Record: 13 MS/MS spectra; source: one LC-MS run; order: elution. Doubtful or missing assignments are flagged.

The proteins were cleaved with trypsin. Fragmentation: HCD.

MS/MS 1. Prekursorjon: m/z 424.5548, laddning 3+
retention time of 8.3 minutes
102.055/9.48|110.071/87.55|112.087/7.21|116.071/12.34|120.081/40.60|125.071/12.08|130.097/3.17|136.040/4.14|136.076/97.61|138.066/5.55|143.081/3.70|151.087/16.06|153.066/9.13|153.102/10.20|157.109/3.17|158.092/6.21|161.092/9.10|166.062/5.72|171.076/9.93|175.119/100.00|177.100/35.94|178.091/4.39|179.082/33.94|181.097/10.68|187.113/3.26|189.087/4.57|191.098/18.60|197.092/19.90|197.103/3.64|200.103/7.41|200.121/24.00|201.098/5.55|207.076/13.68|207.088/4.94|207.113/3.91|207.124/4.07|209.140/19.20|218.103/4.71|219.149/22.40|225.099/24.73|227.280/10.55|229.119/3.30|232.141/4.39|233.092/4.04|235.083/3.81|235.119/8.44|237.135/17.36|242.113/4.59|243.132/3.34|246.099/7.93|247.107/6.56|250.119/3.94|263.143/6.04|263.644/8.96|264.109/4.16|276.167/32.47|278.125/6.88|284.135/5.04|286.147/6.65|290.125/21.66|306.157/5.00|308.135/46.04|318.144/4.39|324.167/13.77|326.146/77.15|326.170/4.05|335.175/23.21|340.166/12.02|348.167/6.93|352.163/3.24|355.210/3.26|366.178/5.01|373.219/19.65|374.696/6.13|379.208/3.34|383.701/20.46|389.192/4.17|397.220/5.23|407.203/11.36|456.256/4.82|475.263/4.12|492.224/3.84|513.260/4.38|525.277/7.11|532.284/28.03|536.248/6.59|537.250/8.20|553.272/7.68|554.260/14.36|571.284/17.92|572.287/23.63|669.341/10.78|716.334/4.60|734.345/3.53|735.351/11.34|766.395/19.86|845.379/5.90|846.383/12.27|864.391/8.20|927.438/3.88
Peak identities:
y1	175.119
y2	232.141
y5	475.263
y6	532.284
y7	669.341
y7++	335.175
y8	766.395
y8++	383.701
y11++	513.260
y1-H2O	157.109
y1-NH3	158.092
y7-H2O++	326.170
y8-H2O++	374.696
a2	219.149
int. AAG	200.103
int. APH	306.157
int. TAPH	407.203
immonium H	110.071
immonium R-NH3	112.087
immonium F	120.081
Peptide call: VFSTAPHGTAAGR
Certainty: 99%
Alternative assignments: -
Precursor mass error: +0.6 ppm
Measured neutral mass: 1270.643 Da
Specificity: one end was not made by the enzyme

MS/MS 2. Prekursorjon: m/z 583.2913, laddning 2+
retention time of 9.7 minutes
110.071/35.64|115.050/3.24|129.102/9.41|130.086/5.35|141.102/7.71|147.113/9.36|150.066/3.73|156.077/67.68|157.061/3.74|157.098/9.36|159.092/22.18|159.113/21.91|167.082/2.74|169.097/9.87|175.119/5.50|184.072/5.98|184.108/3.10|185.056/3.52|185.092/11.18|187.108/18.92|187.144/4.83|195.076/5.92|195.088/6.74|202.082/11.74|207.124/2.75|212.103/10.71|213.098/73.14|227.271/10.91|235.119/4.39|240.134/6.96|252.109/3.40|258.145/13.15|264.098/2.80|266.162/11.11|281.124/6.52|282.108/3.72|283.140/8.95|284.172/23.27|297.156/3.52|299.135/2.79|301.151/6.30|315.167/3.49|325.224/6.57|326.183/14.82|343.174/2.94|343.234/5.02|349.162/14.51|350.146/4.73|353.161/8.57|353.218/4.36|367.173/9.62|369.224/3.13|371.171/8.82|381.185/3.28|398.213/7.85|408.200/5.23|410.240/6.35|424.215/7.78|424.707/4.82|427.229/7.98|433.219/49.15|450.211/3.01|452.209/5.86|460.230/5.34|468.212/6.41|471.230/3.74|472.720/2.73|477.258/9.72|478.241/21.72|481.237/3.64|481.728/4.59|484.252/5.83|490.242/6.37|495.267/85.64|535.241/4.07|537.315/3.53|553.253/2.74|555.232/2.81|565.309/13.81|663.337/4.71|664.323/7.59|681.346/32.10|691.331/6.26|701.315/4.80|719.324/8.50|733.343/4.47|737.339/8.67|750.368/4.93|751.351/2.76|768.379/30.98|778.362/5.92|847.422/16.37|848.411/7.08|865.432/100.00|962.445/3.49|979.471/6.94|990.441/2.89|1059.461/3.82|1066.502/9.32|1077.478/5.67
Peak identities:
y1	147.113
y2	284.172
y3	398.213
y4	495.267
y5	681.346
y7	865.432
y7++	433.219
y8	979.471
y8++	490.242
y9	1066.502
b2	187.108
b3	301.151
y1-H2O	129.102
y1-NH3	130.086
y2-H2O	266.162
y3-NH3	381.185
y4-H2O	477.258
y4-NH3	478.241
y5-NH3	664.323
y7-H2O	847.422
y7-NH3	848.411
y7-H2O++	424.215
y7-NH3++	424.707
y8-NH3	962.445
y8-H2O++	481.237
y8-NH3++	481.728
b2-H2O	169.097
b3-H2O	283.140
b5-NH3	468.212
a2	159.113
int. PS-CO	157.098
int. PS-H2O	167.082
int. SN-H2O	184.072
int. NP-CO	184.108
int. PS	185.092
int. SN	202.082
int. NP	212.103
int. NH	252.109
int. SNP-H2O	281.124
int. SNP	299.135
int. PNH	349.162
int. PSW-H2O	353.161
int. PSW	371.171
int. WPNH	535.241
int. PSWPNH	719.324
immonium H	110.071
immonium W	159.092
Peptide call: VSNPSWPNHK
Certainty: 99%
Alternative assignments: -
Precursor mass error: +0.4 ppm
Measured neutral mass: 1164.568 Da
Specificity: one end was not made by the enzyme

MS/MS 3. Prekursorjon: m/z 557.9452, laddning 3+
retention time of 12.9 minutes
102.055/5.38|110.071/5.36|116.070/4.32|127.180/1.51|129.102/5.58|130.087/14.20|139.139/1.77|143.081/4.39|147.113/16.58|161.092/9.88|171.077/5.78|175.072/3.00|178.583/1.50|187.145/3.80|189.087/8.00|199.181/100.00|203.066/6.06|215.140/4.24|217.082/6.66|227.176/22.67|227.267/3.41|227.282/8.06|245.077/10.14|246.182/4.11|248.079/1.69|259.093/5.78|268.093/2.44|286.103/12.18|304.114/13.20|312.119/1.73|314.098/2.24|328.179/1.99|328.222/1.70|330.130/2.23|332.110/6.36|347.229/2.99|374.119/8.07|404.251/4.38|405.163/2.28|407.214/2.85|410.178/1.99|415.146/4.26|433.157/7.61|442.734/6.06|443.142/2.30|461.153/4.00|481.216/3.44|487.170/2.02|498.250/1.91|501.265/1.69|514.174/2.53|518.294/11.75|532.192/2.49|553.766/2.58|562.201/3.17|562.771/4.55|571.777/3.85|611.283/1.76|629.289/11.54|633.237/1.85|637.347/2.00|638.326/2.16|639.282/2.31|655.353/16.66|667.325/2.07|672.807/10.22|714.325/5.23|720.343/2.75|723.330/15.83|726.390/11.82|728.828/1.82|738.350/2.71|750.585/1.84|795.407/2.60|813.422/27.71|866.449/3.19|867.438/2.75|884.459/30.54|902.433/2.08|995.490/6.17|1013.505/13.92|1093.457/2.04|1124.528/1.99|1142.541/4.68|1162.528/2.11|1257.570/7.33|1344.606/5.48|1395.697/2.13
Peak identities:
y1	147.113
y2	246.182
y3	347.229
y4	404.251
y5	518.294
y6	655.353
y6++	328.179
y7	726.390
y8	813.422
y8++	407.214
y9	884.459
y9++	442.734
y10	1013.505
y11	1142.541
y11++	571.777
y12	1257.570
y12++	629.289
y13	1344.606
y13++	672.807
y14++	723.330
b2	227.176
b3	328.222
y1-H2O	129.102
y1-NH3	130.087
y5-NH3	501.265
y6-H2O	637.347
y6-NH3	638.326
y8-H2O	795.407
y9-H2O	866.449
y9-NH3	867.438
y10-H2O	995.490
y10-H2O++	498.250
y11-H2O	1124.528
y11-H2O++	562.771
y14-H2O++	714.325
a2	199.181
int. TS-CO	161.092
int. TS-H2O	171.077
int. SD-CO	175.072
int. IT-CO	187.145
int. TS	189.087
int. SD	203.066
int. IT	215.140
int. DE-CO	217.082
int. DE	245.077
int. EE	259.093
int. TSD-H2O	286.103
int. TSD	304.114
int. EEA-H2O	312.119
int. SDE-H2O	314.098
int. EEA	330.130
int. SDE	332.110
int. DEE	374.119
int. SAHN	410.178
int. TSDE	433.157
int. SDEE	461.153
immonium E	102.055
immonium H	110.071
Peptide call: LITSDEEASAHNGTVK
Certainty: 99%
Alternative assignments: -
Precursor mass error: +1.6 ppm
Measured neutral mass: 1670.814 Da
Specificity: one end was not made by the enzyme

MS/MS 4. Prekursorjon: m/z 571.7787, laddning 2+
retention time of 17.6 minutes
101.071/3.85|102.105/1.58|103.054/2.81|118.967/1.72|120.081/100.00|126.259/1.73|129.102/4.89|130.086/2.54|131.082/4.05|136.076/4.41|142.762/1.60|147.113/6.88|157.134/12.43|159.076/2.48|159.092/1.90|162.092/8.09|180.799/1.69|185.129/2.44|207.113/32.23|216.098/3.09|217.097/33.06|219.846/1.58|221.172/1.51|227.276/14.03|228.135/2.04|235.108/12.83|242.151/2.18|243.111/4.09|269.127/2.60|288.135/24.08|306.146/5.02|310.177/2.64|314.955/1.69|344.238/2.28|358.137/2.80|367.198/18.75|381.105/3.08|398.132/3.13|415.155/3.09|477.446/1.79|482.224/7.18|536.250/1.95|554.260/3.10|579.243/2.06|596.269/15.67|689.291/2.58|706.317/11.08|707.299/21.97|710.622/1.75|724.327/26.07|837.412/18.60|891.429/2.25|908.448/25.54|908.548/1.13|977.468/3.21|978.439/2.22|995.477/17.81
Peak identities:
y1	147.113
y2	310.177
y3	367.198
y4	482.224
y5	596.269
y6	724.327
y7	837.412
y8	908.448
y9	995.477
b2	235.108
b3	306.146
y1-H2O	129.102
y1-NH3	130.086
y5-NH3	579.243
y6-H2O	706.317
y6-NH3	707.299
y8-NH3	891.429
y9-H2O	977.468
b2-H2O	217.097
b3-H2O	288.135
b9-H2O	978.439
a2	207.113
int. SA-CO	131.082
int. AI-CO	157.134
int. SA	159.076
int. AI	185.129
int. IQ	242.151
int. QN	243.111
int. QND	358.137
int. QNDG	415.155
immonium Q	101.071
immonium F	120.081
immonium Y	136.076
Peptide call: FSAIQNDGYK
Certainty: 99%
Alternative assignments: -
Precursor mass error: +2.2 ppm
Measured neutral mass: 1141.543 Da
Specificity: one end was not made by the enzyme

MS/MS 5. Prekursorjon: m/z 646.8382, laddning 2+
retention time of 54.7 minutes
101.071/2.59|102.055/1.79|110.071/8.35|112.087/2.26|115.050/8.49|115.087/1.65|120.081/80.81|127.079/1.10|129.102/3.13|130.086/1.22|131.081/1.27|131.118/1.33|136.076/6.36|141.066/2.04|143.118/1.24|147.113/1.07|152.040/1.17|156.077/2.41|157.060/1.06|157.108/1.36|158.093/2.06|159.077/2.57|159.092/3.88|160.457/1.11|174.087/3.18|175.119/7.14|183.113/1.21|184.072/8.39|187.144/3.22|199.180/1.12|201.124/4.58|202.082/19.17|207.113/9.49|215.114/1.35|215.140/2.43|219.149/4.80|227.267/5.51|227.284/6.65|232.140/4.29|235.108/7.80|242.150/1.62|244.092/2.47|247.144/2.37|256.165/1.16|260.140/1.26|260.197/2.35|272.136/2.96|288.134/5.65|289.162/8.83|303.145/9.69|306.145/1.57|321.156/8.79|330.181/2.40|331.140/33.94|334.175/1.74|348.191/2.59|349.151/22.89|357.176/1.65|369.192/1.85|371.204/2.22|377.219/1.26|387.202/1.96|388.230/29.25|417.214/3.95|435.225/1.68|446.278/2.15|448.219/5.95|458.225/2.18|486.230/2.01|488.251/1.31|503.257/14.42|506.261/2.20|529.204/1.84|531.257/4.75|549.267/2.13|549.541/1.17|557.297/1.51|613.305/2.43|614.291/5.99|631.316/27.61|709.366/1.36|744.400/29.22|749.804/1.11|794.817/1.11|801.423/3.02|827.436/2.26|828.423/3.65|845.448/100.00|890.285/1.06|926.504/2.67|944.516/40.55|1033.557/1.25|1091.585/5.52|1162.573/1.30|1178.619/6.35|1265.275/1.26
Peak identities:
y1	175.119
y2	232.140
y3	289.162
y4	388.230
y5	503.257
y6	631.316
y7	744.400
y8	845.448
y9	944.516
y10	1091.585
y11	1178.619
b1	115.050
b2	202.082
b3	349.151
b4	448.219
b5	549.267
y1-H2O	157.108
y1-NH3	158.093
y2-NH3	215.114
y3-NH3	272.136
y4-NH3	371.204
y5-NH3	486.230
y6-H2O	613.305
y6-NH3	614.291
y8-H2O	827.436
y8-NH3	828.423
y9-H2O	926.504
b2-H2O	184.072
b3-H2O	331.140
b5-H2O	531.257
a2	174.087
a3	321.156
int. VT-H2O	183.113
int. TL-CO	187.144
int. VT	201.124
int. SF-CO	207.113
int. TL	215.140
int. FV-CO	219.149
int. SF	235.108
int. LQ	242.150
int. QD	244.092
int. FV	247.144
int. FVT-H2O	330.181
int. SFV	334.175
int. FVT	348.191
int. LQD	357.176
int. SFVT	435.225
int. TLQD	458.225
immonium Q	101.071
immonium R-NH3	112.087
immonium F	120.081
Peptide call: (carb)-ASFVTLQDVGGR
Certainty: 90%
Alternative assignments: -
Precursor mass error: +7.6 ppm
Measured neutral mass: 1291.662 Da

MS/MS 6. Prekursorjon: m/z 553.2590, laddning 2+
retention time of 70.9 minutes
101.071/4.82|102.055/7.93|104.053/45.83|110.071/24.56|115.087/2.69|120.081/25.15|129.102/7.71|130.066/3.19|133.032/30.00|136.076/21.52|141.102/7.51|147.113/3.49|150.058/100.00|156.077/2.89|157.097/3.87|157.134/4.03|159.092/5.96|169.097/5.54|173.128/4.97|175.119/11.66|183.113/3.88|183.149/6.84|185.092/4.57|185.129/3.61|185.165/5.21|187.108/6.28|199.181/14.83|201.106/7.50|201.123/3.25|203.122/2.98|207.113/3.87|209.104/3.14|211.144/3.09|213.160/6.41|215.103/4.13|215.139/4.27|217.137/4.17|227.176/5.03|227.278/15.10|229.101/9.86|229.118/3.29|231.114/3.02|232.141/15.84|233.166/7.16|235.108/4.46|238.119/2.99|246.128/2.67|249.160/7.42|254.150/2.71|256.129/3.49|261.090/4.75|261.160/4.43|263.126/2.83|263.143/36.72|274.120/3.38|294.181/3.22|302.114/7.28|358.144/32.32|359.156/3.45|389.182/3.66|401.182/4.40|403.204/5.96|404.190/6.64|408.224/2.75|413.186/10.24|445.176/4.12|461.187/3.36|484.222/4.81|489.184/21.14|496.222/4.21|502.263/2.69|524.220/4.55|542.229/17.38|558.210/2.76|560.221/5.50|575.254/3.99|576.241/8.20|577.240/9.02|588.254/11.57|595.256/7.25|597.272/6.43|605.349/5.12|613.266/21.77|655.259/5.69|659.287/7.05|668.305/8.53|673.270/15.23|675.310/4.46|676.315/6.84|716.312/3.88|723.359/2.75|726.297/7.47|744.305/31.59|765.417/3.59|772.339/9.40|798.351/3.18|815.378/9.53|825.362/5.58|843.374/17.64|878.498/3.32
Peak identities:
y1	150.058
y2	263.143
b2	169.097
b3	256.129
b5	484.222
b6	613.266
b7	744.305
b8	843.374
b3-H2O	238.119
b6-H2O	595.256
b7-H2O	726.297
b8-H2O	825.362
a2	141.102
a7	716.312
a8	815.378
int. PME	358.144
int. PSPM	413.186
int. SPME	445.176
int. PMEM	489.184
int. PSPME	542.229
int. PMEMV	588.254
int. PSPMEM	673.270
immonium E	102.055
immonium M	104.053
Peptide call: APSPMEMVLM
Certainty: 99%
Alternative assignments: -
Precursor mass error: +1.5 ppm
Measured neutral mass: 1104.503 Da
Specificity: one end was not made by the enzyme

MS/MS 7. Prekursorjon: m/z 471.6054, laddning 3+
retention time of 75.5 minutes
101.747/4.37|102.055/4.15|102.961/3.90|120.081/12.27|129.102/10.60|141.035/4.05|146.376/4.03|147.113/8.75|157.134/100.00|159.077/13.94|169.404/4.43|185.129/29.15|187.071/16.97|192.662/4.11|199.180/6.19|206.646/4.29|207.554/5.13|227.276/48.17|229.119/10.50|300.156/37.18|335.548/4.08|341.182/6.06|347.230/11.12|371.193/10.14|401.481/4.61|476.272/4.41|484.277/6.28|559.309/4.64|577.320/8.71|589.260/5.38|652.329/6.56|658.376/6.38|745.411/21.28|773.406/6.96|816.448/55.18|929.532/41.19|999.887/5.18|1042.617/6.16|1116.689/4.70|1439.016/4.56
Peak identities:
y1	147.113
y3	347.230
y4	476.272
y5	559.309
y6	658.376
y7	745.411
y8	816.448
y9	929.532
y10	1042.617
b2	185.129
b3	300.156
b4	371.193
b5	484.277
y1-H2O	129.102
a2	157.134
int. AS	159.077
int. DA	187.071
int. LD	229.119
int. ASVT(-h2o)	341.182
immonium E	102.055
Peptide call: ALDAIIASVT(-h2o)ESLK
Certainty: 40%
Alternative assignments: ALDAIIAS(-h2o)VTESLK 40%
Measured neutral mass: 1411.794 Da

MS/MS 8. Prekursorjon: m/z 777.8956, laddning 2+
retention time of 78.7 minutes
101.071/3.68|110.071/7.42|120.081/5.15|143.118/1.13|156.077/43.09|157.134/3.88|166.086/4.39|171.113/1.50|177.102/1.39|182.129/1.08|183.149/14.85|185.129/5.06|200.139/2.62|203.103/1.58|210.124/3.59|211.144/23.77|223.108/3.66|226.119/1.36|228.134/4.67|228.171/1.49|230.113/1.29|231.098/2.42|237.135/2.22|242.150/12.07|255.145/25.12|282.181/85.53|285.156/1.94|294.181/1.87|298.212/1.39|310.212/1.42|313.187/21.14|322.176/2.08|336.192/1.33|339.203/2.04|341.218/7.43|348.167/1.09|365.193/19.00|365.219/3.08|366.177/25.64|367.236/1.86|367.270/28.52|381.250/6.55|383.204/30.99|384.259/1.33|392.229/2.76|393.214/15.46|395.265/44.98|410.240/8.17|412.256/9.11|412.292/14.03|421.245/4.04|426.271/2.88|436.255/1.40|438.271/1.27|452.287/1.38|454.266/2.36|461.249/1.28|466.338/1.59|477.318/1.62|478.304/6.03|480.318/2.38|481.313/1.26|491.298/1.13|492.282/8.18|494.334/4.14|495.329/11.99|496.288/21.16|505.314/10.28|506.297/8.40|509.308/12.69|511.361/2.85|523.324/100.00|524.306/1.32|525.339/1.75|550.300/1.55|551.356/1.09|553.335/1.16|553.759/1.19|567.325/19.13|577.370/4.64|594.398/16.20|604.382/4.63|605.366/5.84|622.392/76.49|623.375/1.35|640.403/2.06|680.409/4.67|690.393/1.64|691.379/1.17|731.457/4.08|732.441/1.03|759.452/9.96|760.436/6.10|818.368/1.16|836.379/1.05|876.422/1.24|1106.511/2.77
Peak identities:
y1	166.086
y2	223.108
y3	336.192
y5	506.297
b2	231.098
b7	836.379
b10	1106.511
b7-H2O	818.368
a2	203.103
immonium Q	101.071
immonium F	120.081
Peptide call: TETQQTFVNGLLGF
Certainty: 65%
Alternative assignments: -
Measured neutral mass: 1553.777 Da

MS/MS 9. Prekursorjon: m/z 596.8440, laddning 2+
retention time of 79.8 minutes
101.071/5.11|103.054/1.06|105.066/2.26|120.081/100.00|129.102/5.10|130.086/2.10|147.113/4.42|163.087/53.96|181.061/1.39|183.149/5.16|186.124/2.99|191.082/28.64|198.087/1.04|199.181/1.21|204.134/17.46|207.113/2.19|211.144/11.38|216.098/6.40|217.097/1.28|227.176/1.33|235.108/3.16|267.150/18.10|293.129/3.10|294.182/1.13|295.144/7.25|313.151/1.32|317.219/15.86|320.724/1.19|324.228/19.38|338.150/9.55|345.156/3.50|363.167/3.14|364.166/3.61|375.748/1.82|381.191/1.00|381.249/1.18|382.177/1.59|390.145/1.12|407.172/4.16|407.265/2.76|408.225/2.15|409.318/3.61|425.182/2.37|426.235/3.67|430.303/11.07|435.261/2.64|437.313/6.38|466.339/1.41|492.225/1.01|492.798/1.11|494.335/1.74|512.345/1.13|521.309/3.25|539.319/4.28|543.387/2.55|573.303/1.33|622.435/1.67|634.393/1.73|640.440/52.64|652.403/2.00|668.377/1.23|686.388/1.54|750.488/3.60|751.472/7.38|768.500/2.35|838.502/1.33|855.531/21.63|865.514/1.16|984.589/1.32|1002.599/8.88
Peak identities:
y1	147.113
y2	204.134
y3	317.219
y4	430.303
y5	543.387
y6	640.440
y6++	320.724
y7	768.500
y8	855.531
y9	1002.599
b1	191.082
b2	338.150
b3	425.182
y1-H2O	129.102
y1-NH3	130.086
y2-H2O	186.124
y7-NH3	751.472
y8-NH3	838.502
y9-H2O	984.589
y9-H2O++	492.798
b3-H2O	407.172
a1	163.087
int. PL-CO	183.149
int. SQ-H2O	198.087
int. LL-CO	199.181
int. FS-CO	207.113
int. PL	211.144
int. SQ	216.098
int. FS-H2O	217.097
int. LL	227.176
int. FS	235.108
int. SQP	313.151
int. PLL	324.228
int. FSQ-H2O	345.156
int. FSQ	363.167
int. SQPL	426.235
int. PLLL	437.313
int. PLLLG	494.335
immonium Q	101.071
immonium F	120.081
Peptide call: (carb)-FFSQPLLLGK
Certainty: 90%
Alternative assignments: -
Precursor mass error: +6.9 ppm
Measured neutral mass: 1191.673 Da

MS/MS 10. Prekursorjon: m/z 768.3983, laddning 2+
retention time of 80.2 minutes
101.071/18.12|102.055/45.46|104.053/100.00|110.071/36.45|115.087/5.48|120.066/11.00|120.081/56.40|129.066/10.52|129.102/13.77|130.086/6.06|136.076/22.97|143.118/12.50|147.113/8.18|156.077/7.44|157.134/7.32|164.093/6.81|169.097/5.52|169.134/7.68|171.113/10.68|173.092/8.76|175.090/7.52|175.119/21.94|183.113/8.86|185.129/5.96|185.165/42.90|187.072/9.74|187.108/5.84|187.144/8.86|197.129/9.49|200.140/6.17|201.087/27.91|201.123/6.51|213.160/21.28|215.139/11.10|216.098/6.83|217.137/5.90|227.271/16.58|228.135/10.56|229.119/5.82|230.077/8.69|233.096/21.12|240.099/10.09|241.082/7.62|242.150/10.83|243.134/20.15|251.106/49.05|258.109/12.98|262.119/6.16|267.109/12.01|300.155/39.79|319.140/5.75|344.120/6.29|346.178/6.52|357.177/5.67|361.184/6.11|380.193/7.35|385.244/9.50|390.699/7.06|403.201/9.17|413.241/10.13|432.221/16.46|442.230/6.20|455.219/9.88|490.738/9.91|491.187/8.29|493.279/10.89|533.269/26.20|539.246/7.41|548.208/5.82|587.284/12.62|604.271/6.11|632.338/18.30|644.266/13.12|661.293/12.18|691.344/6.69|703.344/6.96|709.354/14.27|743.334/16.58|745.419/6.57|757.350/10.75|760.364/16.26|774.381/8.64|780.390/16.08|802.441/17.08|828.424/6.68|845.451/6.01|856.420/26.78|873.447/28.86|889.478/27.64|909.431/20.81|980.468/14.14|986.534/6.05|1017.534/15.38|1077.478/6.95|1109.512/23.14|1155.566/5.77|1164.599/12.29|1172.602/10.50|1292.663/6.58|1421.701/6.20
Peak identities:
y1	120.066
y2	251.106
b2	213.160
b4	442.230
b6	703.344
b7	760.364
b8	873.447
b9	986.534
b11	1172.602
y1-H2O	102.055
y2-H2O	233.096
y3-H2O	346.178
y4-H2O	403.201
b5-NH3	539.246
b7-NH3	743.334
b8-NH3	856.420
b11-NH3	1155.566
a2	185.165
a8	845.451
int. IEG	300.155
int. NFG	319.140
int. NDN	344.120
int. GIIE	413.241
int. NFGI	432.221
int. NDNF	491.187
immonium M	104.053
immonium F	120.081
Peptide call: VINDNFGIIEGLMT
Certainty: 90%
Alternative assignments: -
Precursor mass error: +7.8 ppm
Measured neutral mass: 1534.782 Da
Specificity: one end was not made by the enzyme

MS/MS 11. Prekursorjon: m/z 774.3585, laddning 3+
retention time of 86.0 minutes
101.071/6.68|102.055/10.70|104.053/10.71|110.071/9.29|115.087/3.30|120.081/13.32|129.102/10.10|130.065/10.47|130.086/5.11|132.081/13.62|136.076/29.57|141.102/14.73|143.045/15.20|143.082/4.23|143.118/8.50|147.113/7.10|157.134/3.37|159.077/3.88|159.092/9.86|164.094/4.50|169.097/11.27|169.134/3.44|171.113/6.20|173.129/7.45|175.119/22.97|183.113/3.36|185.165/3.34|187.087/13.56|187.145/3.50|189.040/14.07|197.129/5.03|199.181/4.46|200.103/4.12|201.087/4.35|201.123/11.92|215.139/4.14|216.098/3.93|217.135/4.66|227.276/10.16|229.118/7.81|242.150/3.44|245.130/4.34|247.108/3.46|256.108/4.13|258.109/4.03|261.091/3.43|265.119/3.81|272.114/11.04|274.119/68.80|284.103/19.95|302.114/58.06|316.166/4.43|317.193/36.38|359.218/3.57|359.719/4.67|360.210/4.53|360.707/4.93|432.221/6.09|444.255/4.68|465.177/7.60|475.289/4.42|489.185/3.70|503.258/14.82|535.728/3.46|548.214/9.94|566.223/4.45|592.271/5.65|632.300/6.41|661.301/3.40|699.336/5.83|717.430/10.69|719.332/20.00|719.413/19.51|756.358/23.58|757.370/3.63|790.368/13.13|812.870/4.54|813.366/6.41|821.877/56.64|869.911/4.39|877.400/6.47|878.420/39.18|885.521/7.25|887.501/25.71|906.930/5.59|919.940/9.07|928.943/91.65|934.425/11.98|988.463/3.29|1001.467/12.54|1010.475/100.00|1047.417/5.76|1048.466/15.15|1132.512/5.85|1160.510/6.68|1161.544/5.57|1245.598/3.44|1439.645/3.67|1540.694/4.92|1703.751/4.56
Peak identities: none made
Peptide call: no peptide assigned
Measured neutral mass: 2320.054 Da

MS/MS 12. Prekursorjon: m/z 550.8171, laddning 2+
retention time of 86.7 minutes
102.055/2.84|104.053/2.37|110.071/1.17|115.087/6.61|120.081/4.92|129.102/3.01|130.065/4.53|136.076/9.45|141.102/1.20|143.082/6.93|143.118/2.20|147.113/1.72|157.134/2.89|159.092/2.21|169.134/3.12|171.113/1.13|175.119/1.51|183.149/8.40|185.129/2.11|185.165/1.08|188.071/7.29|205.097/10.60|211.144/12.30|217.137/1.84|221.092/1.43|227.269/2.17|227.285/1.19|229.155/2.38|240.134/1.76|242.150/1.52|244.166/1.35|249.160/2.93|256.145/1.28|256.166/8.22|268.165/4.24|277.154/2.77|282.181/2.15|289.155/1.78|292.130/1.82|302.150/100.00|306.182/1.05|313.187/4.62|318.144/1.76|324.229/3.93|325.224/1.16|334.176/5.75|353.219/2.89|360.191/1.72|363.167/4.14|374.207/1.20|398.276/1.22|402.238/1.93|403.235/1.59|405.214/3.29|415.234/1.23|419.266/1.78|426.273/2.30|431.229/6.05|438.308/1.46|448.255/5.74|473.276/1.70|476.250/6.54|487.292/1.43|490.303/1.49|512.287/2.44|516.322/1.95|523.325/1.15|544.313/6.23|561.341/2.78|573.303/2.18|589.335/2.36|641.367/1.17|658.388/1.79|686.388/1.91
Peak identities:
y1	205.097
y2	302.150
y3	415.234
y4	512.287
b2	143.082
b3	256.166
b5	476.250
b6	589.335
b7	686.388
a2	115.087
a5	448.255
a6	561.341
a7	658.388
int. GI-CO	143.118
int. AL-CO	157.134
int. GI	171.113
int. IP-CO	183.149
int. AL	185.129
int. IP	211.144
int. YG	221.092
int. LY-CO	249.160
int. GIP	268.165
int. LY	277.154
int. IPL	324.229
int. LYG	334.176
int. ALYG	405.214
int. YGIP	431.229
immonium Y	136.076
immonium W	159.092
Peptide call: AALYGIPLPW
Certainty: 90%
Alternative assignments: -
Precursor mass error: +11.8 ppm
Measured neutral mass: 1099.620 Da
Specificity: one end was not made by the enzyme

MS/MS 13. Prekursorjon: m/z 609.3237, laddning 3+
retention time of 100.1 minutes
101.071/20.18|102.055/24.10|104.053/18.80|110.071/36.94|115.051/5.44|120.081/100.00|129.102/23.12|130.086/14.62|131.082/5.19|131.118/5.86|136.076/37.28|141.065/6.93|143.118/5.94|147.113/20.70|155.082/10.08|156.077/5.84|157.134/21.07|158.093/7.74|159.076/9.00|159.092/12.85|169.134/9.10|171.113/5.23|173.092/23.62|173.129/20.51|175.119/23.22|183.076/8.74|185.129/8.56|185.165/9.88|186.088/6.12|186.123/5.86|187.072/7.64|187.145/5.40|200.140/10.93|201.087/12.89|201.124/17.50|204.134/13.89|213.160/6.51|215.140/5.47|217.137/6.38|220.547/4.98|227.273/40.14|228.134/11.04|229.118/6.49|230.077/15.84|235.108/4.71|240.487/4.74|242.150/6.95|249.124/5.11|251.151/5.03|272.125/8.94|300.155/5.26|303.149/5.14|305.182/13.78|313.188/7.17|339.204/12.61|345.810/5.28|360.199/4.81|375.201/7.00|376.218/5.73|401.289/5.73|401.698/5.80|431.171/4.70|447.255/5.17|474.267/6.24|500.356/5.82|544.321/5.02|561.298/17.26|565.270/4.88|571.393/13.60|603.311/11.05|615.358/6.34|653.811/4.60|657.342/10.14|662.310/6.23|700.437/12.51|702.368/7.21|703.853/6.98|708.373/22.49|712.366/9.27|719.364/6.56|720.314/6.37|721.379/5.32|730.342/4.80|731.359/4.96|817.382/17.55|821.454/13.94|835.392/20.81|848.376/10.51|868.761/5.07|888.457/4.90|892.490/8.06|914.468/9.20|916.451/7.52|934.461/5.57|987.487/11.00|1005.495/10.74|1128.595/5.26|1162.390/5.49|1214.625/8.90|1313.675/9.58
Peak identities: none made
Peptide call: unassigned
Measured neutral mass: 1824.949 Da